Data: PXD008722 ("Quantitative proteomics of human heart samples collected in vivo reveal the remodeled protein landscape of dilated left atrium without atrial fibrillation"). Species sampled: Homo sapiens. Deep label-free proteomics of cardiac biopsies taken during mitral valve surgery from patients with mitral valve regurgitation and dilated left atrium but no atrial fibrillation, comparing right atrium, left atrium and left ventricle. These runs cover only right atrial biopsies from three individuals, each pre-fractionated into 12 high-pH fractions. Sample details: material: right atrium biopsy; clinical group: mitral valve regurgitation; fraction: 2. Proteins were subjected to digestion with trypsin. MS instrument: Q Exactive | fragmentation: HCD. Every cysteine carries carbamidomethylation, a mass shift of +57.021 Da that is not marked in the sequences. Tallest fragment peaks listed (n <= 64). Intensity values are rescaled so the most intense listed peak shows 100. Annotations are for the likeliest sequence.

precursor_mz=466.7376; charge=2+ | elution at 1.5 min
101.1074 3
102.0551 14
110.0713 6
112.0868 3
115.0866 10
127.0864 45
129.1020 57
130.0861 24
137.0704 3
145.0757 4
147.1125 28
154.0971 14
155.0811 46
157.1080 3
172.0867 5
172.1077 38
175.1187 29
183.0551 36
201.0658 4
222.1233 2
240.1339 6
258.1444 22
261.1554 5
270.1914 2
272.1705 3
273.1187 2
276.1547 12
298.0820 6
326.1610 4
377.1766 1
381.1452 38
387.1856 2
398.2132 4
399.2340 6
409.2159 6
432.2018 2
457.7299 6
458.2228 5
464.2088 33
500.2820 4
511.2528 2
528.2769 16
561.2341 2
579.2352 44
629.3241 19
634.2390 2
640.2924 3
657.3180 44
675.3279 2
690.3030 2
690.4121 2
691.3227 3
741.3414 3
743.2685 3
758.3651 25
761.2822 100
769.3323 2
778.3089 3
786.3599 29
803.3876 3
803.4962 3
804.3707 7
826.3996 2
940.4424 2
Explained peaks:
* 147.1125 = y1+ +K
* 276.1547 = y2+ +E
* 270.1914 = b2+ +RL
* 399.2340 = b3+ +E
* 528.2769 = b4+ +E
* 657.3180 = b5+ +E
* 786.3599 = b6+ +E
* 129.1020 = y1-H2O+
* 130.0861 = y1-NH3+
* 258.1444 = y2-H2O+
* 387.1856 = y3-H2O+
* 511.2528 = b4-NH3+
* 640.2924 = b5-NH3+
* 769.3323 = b6-NH3+
* 500.2820 = a4+
* 629.3241 = a5+
* 758.3651 = a6+
* 457.7299 = p-H2O++
* 458.2228 = p-NH3++
* 101.1074 = imm(K)
* 102.0551 = imm(E)
* 112.0868 = imm(R-NH3)
Proposed sequence: RLEEEEK (0.90); LREEEEK (0.05)
Modifications: none
Elemental formula: C38H65N11O16
Cleavages seen: 5 of 6
Residues the ladder does not order: R1-L2